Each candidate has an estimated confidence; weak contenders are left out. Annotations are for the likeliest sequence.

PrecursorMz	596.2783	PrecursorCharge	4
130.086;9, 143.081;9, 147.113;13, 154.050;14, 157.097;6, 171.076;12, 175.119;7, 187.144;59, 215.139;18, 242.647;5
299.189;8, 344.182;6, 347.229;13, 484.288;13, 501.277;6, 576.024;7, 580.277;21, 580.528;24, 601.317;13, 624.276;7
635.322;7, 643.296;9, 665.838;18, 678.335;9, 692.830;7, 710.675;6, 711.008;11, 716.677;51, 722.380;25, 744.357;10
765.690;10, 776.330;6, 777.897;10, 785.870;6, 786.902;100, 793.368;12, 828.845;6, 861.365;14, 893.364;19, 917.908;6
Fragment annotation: 147.113 (y1), 347.229 (y3), 484.288 (y4), 242.647 (y4^2+), 299.189 (y5^2+), 635.322 (y15^3+), 678.335 (y16^3+), 716.677 (y17^3+), 765.690 (y18^3+), 828.845 (b13^2+), 893.364 (b14^2+), 130.086 (y1-17), 171.076 (b2-64), 580.277 (prec-64^4+), 580.528 (prec-64^4+ iso1)
Interpretation: SM[Oxidation]DESRLDREYEEEIHSLK (high)
Modifications: oxidation on M2
Elemental formula: C98H156N28O39S
Monoisotopic mass: 2381.0805 Da
Backbone bonds with an ion: 9 of 18
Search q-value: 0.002
Protein match: SynGAP alpha2 isoform (Syngap1, A0A2S1B6B8)
Precursor neutral mass: 2381.084 Da

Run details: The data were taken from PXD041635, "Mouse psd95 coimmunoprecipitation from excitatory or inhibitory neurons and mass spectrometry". Sample organism: Mus musculus. The protease used was trypsin. The spectra come from LTQ, and fragmentation was by HCD.